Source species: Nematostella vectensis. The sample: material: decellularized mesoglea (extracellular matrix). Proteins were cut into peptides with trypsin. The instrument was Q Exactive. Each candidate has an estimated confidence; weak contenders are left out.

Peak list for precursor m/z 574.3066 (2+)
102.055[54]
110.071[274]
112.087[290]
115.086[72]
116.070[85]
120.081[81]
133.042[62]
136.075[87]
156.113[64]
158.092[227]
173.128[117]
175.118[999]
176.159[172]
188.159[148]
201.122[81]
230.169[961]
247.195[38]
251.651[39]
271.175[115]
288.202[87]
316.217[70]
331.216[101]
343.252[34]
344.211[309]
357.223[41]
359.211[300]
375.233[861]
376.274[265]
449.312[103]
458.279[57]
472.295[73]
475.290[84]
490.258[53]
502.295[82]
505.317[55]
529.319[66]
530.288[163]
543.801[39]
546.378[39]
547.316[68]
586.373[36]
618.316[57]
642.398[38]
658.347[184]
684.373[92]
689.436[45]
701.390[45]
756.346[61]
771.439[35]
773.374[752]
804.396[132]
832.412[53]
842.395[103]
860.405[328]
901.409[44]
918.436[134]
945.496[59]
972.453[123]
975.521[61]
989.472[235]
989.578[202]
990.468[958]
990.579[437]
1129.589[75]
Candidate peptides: {"[TMT6plex]-NWQDSLR": "almost certain, 99%"}
Elemental formula: C47[13C]4H79N14[15N]O15 | Cleavages seen: 6 of 6 | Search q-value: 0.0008 | From protein: Kinesin motor domain-containing protein (NEMVEDRAFT_v1g97853, A7RYD6) | Taxon: Nematostella vectensis | Observed mass: 1146.599 Da
Peaks accounted for:
mz,ion
175.12,y1
230.17,cleaved tag
375.23,y3
773.37,b4
860.41,b5
344.21,b1
112.09,R-NH3 immonium
158.09,y1-NH3
658.35,b3
530.29,b2
804.40,y6
173.13,int. SL-CO
271.18,y2-NH3
842.40,b5-H2O
288.20,y2
502.30,a2
201.12,int. SL
316.22,a1
756.35,b4-NH3
618.32,y5
832.41,a5
490.26,y4
357.22,y3-H2O